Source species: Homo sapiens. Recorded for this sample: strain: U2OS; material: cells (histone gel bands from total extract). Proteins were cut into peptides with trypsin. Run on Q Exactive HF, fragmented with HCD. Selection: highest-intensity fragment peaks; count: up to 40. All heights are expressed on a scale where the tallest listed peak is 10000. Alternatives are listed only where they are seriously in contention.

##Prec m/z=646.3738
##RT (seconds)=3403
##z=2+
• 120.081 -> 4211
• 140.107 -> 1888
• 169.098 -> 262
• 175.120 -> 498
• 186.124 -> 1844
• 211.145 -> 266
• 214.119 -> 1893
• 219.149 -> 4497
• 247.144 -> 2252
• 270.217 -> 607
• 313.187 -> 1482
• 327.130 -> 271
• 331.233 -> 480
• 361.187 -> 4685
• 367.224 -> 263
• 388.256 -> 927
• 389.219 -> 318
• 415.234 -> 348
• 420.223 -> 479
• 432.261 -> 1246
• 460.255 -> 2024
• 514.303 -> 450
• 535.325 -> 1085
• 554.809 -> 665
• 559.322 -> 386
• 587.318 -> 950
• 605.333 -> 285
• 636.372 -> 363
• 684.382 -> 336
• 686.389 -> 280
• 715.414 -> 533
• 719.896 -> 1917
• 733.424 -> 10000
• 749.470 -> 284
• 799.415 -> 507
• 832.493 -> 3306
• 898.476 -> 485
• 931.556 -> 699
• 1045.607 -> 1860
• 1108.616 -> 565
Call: FVNVVPTFGK(prop)K
Reliability: 80%
Alternatives: FVNVVPTFGKK(prop) 10%
The doubt is over which residue is modified.
Protein match: Ubiquitin-like FUBI-ribosomal protein eS30 fusion protein (FAU, P62861)
Peak identities under the best match:
| m/z | ion |
|---|---|
| 120.08 | immonium F |
| 186.12 | VN-CO internal |
| 214.12 | VN internal |
| 219.15 | a2 |
| 247.14 | b2 |
| 313.19 | VNV internal |
| 331.23 | y2 |
| 361.19 | b3 |
| 388.26 | y3 |
| 389.22 | FGK(prop) internal |
| 432.26 | a4 |
| 460.26 | b4 |
| 514.30 | y9-H2O++ |
| 535.33 | y4 |
| 559.32 | b5 |
| 587.32 | PTFGK(prop) internal |
| 636.37 | y5 |
| 715.41 | y6-H2O |
| 733.42 | y6 |
| 832.49 | y7 |
| 931.56 | y8 |
| 1045.61 | y9 |